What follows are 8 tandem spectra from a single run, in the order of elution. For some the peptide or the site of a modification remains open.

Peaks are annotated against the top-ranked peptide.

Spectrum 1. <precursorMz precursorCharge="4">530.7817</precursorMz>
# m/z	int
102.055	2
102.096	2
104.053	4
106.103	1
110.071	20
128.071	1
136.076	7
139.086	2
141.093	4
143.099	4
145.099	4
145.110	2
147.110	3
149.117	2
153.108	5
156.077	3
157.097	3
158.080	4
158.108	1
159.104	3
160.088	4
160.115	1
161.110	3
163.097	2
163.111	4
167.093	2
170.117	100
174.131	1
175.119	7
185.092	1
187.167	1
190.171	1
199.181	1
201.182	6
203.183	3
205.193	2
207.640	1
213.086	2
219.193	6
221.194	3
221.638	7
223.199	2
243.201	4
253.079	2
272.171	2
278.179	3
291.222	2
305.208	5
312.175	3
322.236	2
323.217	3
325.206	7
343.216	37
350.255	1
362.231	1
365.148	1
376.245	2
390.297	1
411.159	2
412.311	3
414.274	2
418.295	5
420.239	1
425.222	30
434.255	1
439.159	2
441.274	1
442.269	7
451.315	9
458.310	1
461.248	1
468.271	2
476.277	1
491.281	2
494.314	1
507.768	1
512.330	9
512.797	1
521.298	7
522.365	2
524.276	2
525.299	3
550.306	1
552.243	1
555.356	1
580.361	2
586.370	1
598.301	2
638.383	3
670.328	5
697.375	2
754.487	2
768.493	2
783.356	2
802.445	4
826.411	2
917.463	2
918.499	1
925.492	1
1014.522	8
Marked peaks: 102.055 = imm. E, 110.071 = imm. H, 175.119 = y1, 221.638 = b1++, 278.179 = b2++, 414.274 = a1, 441.274 = y4-NH3, 442.269 = b1, 458.310 = y4, 507.768 = y9++, 555.356 = b2, 586.370 = y5, 802.445 = y7, 917.463 = y8, 1014.522 = y9
Match: [iTRAQ8plex]-HLIN[Deamidated]EGHPDSEQIGIR - low, 40%; [iTRAQ8plex]-HLINEGHPDSEQIGIR selected as M+1 - very low, 15%
The 1 Da shift has two readings: isotope or deamidation.

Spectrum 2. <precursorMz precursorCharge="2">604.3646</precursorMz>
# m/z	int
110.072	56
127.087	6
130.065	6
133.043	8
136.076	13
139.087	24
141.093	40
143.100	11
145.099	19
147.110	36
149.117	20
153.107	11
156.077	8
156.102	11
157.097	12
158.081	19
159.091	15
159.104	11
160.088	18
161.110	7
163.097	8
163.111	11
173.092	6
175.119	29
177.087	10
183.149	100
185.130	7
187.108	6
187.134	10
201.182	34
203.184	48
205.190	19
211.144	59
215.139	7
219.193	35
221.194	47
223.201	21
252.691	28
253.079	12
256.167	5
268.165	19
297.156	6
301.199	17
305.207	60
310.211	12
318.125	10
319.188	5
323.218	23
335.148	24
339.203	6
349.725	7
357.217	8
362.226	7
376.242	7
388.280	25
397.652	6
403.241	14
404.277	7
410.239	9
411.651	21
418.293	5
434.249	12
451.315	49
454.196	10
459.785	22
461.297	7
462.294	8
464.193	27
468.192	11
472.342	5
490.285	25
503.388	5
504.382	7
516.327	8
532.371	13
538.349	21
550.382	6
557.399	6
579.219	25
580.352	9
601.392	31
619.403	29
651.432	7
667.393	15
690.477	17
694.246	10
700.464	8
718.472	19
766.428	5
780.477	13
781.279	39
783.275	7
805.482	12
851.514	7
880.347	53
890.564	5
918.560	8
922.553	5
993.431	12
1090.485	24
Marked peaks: 145.099 = a2, 173.092 = b2, 268.165 = b3-H2O, 339.203 = b4-H2O, 357.217 = b4, 410.239 = b5-H2O, 451.315 = y1, 538.349 = y2, 667.393 = y3, 780.477 = y4, 851.514 = y5, 922.553 = y6
Match: ATIAALESK[iTRAQ8plex] - fairly high, 90%

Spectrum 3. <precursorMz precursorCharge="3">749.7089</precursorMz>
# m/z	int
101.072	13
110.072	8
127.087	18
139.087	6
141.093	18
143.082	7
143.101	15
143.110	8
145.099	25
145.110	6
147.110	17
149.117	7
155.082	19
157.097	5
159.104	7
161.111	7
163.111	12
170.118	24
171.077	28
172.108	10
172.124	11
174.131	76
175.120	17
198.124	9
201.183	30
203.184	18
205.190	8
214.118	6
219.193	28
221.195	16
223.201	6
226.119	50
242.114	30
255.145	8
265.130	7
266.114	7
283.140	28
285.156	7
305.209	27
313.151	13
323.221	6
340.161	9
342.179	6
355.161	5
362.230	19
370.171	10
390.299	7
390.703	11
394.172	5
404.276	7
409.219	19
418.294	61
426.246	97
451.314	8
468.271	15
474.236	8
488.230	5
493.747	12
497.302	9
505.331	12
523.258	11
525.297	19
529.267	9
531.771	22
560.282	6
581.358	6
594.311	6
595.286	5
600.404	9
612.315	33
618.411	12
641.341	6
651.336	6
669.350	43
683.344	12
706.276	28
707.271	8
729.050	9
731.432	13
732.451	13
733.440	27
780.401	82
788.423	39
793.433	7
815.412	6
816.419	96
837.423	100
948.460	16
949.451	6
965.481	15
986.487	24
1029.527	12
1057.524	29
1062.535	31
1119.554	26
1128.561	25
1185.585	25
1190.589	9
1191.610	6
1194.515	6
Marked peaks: 101.072 = imm. Q, 127.087 = internal GP-CO, 143.082 = internal AA, 155.082 = internal GP, 171.077 = internal P[Oxidation]G, 175.120 = y1, 198.124 = internal PQ-CO, 226.119 = internal PQ, 242.114 = internal P[Oxidation]GA, 255.145 = y2-NH3, 283.140 = internal GPQ, 313.151 = internal P[Oxidation]GAA, 340.161 = internal GPQG, 342.179 = y7++, 355.161 = internal PAGE, 362.230 = b1, 370.171 = internal P[Oxidation]GAAG, 390.703 = y8++, 409.219 = y4-NH3, 426.246 = y4, 474.236 = y10-H2O++, 497.302 = a2, 523.258 = y11-NH3++, 525.297 = b2, 531.771 = y11++, 560.282 = y12++, 595.286 = y6-NH3, 612.315 = y6, 651.336 = b4-H2O, 669.350 = b4, 683.344 = y7, 780.401 = y8, 788.423 = a5, 816.419 = b5, 837.423 = y9, 948.460 = y10-NH3, 965.481 = y10, 986.487 = b7, 1029.527 = a8, 1057.524 = b8, 1062.535 = y11, 1119.554 = y12, 1128.561 = b9, 1185.585 = b10, 1190.589 = y13
Match: [iTRAQ8plex]-GYSGFP[Oxidation]GAAGPQGPAGEPGPR - medium, 75%

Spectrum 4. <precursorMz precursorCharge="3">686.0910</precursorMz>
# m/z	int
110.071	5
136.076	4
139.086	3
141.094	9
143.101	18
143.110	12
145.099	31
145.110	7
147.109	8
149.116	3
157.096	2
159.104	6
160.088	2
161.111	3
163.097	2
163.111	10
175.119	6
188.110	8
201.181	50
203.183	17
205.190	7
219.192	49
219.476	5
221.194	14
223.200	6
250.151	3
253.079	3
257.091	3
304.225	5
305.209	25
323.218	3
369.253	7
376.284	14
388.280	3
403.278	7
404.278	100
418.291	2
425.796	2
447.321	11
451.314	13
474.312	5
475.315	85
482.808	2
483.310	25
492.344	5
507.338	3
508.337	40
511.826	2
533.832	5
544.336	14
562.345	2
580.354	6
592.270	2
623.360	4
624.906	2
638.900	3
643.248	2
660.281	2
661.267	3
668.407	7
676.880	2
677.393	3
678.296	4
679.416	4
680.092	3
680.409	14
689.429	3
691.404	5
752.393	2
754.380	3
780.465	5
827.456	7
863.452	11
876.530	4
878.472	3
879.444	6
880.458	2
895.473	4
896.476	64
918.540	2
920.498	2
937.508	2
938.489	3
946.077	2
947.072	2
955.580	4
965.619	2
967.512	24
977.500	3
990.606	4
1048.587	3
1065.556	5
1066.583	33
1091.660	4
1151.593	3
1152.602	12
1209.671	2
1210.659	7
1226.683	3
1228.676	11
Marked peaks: 305.209 = cleaved tag, 369.253 = b1++, 425.796 = b2++, 451.314 = y1, 474.312 = b3-H2O++, 483.310 = b3++, 533.832 = b4++, 562.345 = y2-H2O, 580.354 = y2, 638.900 = b6++, 679.416 = y3, 680.092 = prec-H2O+++, 680.409 = prec-NH3+++, 689.429 = b7++, 780.465 = y4, 876.530 = y5-NH3, 965.619 = b3, 990.606 = y6, 1091.660 = y7
Match: [iTRAQ8plex]-K[iTRAQ8plex]IDTPLTVEK[iTRAQ8plex] - medium, 70%

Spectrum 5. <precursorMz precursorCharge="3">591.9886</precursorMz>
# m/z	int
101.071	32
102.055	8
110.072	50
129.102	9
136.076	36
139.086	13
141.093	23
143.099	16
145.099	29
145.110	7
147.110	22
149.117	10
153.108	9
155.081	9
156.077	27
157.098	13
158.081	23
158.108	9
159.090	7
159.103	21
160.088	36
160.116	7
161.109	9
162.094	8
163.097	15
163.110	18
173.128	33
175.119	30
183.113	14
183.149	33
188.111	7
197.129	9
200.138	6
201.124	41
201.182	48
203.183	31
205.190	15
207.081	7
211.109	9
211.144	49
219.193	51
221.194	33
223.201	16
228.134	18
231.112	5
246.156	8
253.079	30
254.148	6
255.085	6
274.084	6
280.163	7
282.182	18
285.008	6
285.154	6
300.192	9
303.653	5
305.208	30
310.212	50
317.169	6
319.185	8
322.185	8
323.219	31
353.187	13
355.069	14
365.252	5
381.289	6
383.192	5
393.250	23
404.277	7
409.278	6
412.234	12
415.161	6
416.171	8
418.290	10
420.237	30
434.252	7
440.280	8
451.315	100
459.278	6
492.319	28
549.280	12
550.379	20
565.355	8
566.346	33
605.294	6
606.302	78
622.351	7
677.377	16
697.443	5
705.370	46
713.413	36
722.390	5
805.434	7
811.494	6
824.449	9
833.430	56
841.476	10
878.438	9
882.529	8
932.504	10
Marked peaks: 101.071 = imm. Q, 102.055 = imm. E, 285.154 = internal GVQ, 412.234 = y4-H2O++, 420.237 = b1, 451.315 = y1, 549.280 = b2, 566.346 = y2, 606.302 = b3, 677.377 = y9++, 705.370 = b4, 713.413 = y3, 805.434 = a5, 824.449 = y4-NH3, 833.430 = b5, 841.476 = y4, 932.504 = b6
Match: [iTRAQ8plex]-DEGVQVQFDK[iTRAQ8plex] selected as M+1 - fairly high, 90%; [iTRAQ8plex]-DEGVQVQ[Deamidated]FDK[iTRAQ8plex] - very low, 5%
The 1 Da shift has two readings: isotope or deamidation.

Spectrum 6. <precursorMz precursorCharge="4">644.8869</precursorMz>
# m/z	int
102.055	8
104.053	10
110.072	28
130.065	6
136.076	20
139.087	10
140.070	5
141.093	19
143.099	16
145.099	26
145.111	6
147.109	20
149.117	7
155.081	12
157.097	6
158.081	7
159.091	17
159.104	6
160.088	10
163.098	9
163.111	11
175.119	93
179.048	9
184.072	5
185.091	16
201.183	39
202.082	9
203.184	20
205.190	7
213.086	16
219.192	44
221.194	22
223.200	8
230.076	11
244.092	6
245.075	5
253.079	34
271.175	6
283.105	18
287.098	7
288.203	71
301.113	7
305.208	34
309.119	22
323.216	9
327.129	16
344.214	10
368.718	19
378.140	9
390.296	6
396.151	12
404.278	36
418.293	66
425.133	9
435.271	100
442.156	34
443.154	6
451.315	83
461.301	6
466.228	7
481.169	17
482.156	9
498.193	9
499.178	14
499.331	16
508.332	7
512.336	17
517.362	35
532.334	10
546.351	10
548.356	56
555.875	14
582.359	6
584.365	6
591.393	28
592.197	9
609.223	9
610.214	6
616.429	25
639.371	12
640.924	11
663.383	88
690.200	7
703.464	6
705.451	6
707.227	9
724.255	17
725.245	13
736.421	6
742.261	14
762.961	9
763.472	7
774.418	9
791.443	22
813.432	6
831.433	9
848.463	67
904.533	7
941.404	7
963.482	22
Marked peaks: 102.055 = imm. E, 305.208 = cleaved tag, 404.278 = b1, 451.315 = y1, 499.331 = y3++, 517.362 = b2, 555.875 = y4++, 591.393 = y5++, 616.429 = b3, 640.924 = y6++, 703.464 = b4, 705.451 = y7++, 762.961 = y8++, 904.533 = b6
Match: [iTRAQ8plex]-VLVSSNFDEVALNK[iTRAQ8plex]K[iTRAQ8plex] selected as M+1 - fairly high, 90%

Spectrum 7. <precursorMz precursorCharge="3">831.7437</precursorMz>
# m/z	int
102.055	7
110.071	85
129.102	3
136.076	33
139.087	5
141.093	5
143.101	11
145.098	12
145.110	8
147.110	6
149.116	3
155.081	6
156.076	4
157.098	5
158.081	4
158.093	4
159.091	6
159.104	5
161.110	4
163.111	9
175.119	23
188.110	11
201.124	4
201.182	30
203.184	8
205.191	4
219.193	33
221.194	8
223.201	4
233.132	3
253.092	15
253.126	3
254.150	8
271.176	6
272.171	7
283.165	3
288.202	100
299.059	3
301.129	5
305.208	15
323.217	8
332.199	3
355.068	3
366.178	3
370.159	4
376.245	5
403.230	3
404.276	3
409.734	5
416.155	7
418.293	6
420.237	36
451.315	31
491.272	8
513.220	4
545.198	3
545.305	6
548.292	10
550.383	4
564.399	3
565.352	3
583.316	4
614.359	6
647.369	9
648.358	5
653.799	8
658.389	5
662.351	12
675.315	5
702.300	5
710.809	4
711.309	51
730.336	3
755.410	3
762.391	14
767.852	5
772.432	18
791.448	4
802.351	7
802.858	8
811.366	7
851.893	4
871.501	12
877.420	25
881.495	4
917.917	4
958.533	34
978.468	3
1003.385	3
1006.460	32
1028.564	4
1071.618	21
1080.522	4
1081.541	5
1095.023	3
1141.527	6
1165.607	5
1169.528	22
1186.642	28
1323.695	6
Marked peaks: 102.055 = imm. E, 110.071 = imm. H, 129.102 = internal GV-CO, 136.076 = imm. Y, 157.098 = internal GV, 158.093 = y1-NH3, 175.119 = y1, 201.124 = internal IS, 253.092 = internal HD, 271.176 = y2-NH3, 288.202 = y2, 301.129 = internal YH, 366.178 = internal HDI, 403.230 = y3, 416.155 = internal YHD, 420.237 = b1, 491.272 = b2, 545.198 = internal DEYH, 545.305 = y5, 548.292 = b3, 647.369 = b4, 653.799 = b9++, 658.389 = y6, 662.351 = y12++, 702.300 = b10-H2O++, 711.309 = b10++, 755.410 = y7-NH3, 762.391 = b5, 767.852 = b11++, 772.432 = y7, 802.351 = b12-H2O++, 802.858 = b12-H2O++ isotope, 811.366 = b12++, 851.893 = b13-H2O++, 871.501 = y8, 877.420 = b6, 917.917 = b14++, 958.533 = y9, 978.468 = a7, 1006.460 = b7, 1071.618 = y10, 1141.527 = a8, 1169.528 = b8, 1186.642 = y11, 1323.695 = y12
Match: [iTRAQ8plex]-DAGVDDEYHDISVNLAADLR selected as M+1 - high, 99%

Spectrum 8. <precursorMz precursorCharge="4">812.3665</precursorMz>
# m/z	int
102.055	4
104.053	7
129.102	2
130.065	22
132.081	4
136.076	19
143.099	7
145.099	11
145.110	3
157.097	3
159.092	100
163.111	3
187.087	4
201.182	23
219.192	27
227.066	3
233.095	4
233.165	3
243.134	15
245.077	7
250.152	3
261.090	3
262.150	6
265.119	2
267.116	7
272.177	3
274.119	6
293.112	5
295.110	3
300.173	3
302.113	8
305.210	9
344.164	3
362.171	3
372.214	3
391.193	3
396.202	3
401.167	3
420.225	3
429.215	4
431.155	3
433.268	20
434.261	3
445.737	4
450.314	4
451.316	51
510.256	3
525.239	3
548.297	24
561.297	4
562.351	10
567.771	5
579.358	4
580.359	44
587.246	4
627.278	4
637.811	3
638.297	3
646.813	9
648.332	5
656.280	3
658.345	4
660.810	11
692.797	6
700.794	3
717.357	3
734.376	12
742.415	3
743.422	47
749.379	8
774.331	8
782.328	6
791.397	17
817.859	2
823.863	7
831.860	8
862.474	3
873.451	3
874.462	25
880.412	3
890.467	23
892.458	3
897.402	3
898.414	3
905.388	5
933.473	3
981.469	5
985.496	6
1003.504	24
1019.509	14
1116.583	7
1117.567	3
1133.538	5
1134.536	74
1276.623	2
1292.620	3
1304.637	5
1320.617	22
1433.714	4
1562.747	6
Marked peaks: 102.055 = imm. E, 104.053 = imm. M, 136.076 = imm. Y, 262.150 = y2, 305.210 = cleaved tag, 391.193 = y3, 434.261 = b1, 561.297 = y5, 627.278 = b8++, 648.332 = y6, 658.345 = b3, 700.794 = b9++, 749.379 = y7, 782.328 = b10++, 831.860 = b11++, 880.412 = y8, 892.458 = b5, 905.388 = b12++, 981.469 = y9
Match: [iTRAQ8plex]-ESHPHDMN[Deamidated]M[Oxidation]YVFIEDVTMTSGIESR - medium, 75%; [iTRAQ8plex]-ESHPHDM[Oxidation]N[Deamidated]MYVFIEDVTMTSGIESR - very low, 10%
Same sequence; the site is what is uncertain.

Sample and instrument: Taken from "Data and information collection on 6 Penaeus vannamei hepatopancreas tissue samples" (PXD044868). Biological source: Penaeus vannamei. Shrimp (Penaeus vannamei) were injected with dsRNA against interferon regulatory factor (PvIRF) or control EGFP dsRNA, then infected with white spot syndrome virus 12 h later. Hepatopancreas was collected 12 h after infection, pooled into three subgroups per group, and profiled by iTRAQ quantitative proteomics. Conditions of this sample: material: hepatopancreas; treatment: white spot syndrome virus infection; time: 12 h post infection. The proteins underwent trypsin digestion. The peptides were measured on Q Exactive HF.